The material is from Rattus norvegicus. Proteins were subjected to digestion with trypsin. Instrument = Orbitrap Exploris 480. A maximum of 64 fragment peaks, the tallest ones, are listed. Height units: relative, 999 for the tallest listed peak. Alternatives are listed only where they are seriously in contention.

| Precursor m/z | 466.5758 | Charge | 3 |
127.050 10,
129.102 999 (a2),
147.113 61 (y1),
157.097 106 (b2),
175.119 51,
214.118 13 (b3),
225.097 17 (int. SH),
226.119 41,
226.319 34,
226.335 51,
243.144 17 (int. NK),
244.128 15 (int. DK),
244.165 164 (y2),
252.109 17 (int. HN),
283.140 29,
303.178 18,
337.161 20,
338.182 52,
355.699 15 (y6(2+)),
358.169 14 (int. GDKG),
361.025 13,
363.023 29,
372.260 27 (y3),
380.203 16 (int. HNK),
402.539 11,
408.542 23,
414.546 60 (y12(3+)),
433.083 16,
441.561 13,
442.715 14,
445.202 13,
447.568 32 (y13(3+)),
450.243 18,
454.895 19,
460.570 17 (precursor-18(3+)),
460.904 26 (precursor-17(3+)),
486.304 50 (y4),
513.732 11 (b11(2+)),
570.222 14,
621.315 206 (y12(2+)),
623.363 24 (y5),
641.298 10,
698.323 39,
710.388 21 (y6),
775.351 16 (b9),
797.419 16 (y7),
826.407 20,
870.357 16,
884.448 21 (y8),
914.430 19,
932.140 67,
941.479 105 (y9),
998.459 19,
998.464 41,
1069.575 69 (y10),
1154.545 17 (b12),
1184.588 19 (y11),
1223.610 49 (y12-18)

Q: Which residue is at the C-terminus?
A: Lysine, i.e. K.

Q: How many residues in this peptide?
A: Its length is 14 residues.

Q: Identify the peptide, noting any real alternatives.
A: GVGDKGSSSHNKPK (confident, 99%)